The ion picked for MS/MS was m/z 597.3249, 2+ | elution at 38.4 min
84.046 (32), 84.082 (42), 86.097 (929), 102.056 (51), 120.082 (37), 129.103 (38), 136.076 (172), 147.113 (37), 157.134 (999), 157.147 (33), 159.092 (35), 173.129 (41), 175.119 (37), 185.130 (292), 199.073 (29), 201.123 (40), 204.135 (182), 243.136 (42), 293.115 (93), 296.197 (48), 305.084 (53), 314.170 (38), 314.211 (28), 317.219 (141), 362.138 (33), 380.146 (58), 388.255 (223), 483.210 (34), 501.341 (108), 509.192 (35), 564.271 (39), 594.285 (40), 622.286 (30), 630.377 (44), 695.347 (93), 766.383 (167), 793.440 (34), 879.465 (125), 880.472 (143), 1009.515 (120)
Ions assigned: 147.113 (y1), 204.135 (y2), 317.219 (y3), 388.255 (y4), 501.341 (y5), 630.377 (y6), 793.440 (y7), 880.472 (y8), 1009.515 (y9), 185.130 (b2), 314.170 (b3), 564.271 (b5), 129.103 (y1-H2O), 157.134 (a2), 243.136 (int. IE), 293.115 (int. YE), 380.146 (int. ESY), 84.046 (imm. E-H2O), 84.082 (imm. K-NH3), 86.097 (imm. L/I), 102.056 (imm. E), 136.076 (imm. Y)
Top hit: AIESYEIALGK, confident, 99%
Elemental formula: C54H88N12O18; Calculated monoisotopic mass: 1192.6340 Da; Error: +1.1 ppm; Cleavages seen: 9 of 10; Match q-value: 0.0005; Source protein: Tetratricopeptide repeat protein 1 (SMACR_08103, A0A8S8ZQF8); Residues: 825-835; Species: Sordaria macrospora; Neutral mass: 1192.635 Da; Order not shown by the fragments: A1-I2

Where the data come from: Species of origin: Sordaria macrospora. The sample: genotype: wild type; medium: SWG medium. Cleavage enzyme: trypsin. Instrument used: Q Exactive HF. Fragmentation used: HCD.